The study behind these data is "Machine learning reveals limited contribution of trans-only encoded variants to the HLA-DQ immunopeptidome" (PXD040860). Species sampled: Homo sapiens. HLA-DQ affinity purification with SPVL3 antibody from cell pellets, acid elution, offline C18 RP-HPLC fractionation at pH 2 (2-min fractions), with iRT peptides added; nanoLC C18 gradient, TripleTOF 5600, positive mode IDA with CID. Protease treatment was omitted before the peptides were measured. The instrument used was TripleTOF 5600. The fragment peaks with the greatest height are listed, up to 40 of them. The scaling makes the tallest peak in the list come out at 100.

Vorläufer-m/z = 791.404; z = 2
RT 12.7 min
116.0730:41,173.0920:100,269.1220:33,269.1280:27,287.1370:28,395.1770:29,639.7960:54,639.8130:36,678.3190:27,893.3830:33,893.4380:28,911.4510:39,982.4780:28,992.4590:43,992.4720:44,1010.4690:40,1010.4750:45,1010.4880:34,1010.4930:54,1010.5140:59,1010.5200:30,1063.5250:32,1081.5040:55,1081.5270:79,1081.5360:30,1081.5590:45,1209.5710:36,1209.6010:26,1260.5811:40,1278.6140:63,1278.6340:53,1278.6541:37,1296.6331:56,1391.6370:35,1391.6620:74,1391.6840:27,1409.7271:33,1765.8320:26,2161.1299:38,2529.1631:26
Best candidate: ETNLHTTNVAQSIGP [99%]
Formula: C66H108N20O25
Monoisotopic mass: 1580.7794 Da
Share of listed intensity explained: 44%
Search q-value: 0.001
Peak labels: 116.0730 is y1, 173.0920 is y2, 911.4510 is b8, 1010.4880 is b9, 1081.5270 is b10, 1209.5710 is b11, 1296.6331 is b12, 1409.7271 is b13, 678.3190 is b6-H2O, 893.4380 is b8-H2O, 992.4720 is b9-H2O, 1063.5250 is b10-H2O, 1278.6140 is b12-H2O, 639.8130 is b12-H2O++, 1391.6840 is b13-H2O, 269.1280 is int AQS-H2O, 287.1370 is int AQS